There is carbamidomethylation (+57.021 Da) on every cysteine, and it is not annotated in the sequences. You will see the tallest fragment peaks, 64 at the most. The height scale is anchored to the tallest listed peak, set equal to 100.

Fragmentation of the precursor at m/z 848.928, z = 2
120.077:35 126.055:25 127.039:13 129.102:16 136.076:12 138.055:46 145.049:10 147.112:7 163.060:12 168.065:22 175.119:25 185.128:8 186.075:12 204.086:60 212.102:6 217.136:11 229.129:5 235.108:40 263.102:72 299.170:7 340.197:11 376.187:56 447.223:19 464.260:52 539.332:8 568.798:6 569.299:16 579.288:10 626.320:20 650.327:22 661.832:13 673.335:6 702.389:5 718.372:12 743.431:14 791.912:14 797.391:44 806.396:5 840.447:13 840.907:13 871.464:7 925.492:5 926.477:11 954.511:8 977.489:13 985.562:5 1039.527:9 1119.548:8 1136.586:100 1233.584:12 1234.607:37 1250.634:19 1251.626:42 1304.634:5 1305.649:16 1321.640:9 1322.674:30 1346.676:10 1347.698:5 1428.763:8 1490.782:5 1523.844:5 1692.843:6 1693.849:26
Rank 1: DFLANPNKFADAFAR
Reliability: almost certain
Runners-up: none in contention
Elemental formula: C78H113N21O22
Theoretical neutral mass: 1695.8369 Da
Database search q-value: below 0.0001
Protein match: Catalase-peroxidase (katG, A0A8S8ZXI8)
Location: 367-381
Taxon: Sordaria macrospora
Fragment matches: 1136.586 -> y10, 263.102 -> b2, 376.187 -> b3, 464.260 -> y4, 797.391 -> y7, 235.108 -> a2, 175.119 -> y1, 650.327 -> y6, 1250.634 -> y11, 447.223 -> b4, 1233.584 -> b11, 340.197 -> int. PNK, 579.288 -> y5, 1039.527 -> y9, 1119.548 -> y10-NH3, 185.128 -> int. LA, 299.170 -> int. LAN, 212.102 -> int. NP, 568.798 -> y10++, 673.335 -> int. PNKFAD, 1304.634 -> b12, 925.492 -> y8, 229.129 -> y2-NH3

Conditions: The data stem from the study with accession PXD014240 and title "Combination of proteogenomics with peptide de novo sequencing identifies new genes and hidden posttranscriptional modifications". Source species: Sordaria macrospora. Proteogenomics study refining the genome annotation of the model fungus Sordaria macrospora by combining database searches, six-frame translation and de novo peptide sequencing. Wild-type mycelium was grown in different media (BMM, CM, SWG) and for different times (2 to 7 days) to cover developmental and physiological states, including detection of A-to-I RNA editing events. Conditions of this sample: strain: R19027 (wild type); genotype: wild type; genome: PRJNA391581; material: mycelium; time: 7 days; medium: BMM liquid medium; method: trypsin digestion, pH 8. The proteins had been digested by trypsin.